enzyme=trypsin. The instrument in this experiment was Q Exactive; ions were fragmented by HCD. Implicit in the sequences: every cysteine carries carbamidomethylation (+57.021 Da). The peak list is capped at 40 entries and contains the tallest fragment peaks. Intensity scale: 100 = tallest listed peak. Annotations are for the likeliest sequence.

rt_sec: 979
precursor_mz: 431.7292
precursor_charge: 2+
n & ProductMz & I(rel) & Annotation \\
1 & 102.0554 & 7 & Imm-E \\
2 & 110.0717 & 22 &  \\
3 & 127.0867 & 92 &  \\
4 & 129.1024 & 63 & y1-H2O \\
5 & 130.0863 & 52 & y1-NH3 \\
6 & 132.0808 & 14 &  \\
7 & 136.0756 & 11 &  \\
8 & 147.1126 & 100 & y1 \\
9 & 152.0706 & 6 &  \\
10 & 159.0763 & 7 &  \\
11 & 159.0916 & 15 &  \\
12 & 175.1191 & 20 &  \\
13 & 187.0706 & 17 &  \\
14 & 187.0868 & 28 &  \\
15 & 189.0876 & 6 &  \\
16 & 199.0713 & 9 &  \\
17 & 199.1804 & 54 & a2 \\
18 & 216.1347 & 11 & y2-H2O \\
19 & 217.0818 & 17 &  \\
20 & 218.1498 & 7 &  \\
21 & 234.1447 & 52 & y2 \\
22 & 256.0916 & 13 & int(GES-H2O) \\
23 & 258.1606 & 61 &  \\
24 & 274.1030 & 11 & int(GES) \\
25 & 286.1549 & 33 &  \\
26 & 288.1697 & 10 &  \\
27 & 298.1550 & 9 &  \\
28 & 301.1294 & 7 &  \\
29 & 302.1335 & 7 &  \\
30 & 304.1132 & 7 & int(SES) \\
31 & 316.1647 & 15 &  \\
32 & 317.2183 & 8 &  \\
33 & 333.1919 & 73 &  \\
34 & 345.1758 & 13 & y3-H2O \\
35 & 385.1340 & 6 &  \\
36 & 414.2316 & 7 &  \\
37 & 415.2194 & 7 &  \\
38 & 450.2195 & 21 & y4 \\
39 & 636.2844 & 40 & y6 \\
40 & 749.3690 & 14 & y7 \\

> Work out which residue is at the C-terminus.
Lysine (K)

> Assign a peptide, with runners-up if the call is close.
IIGESESK
Assignment confidence: 99%

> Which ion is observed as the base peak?
Ion y1 is the peak at m/z 147.1126: the last residue (K), charge 1+.

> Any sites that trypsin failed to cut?
Missed sites: 0.

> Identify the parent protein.
26S proteasome non-ATPase regulatory subunit 8 (Rpn12, Q9V436), residues 96 to 103.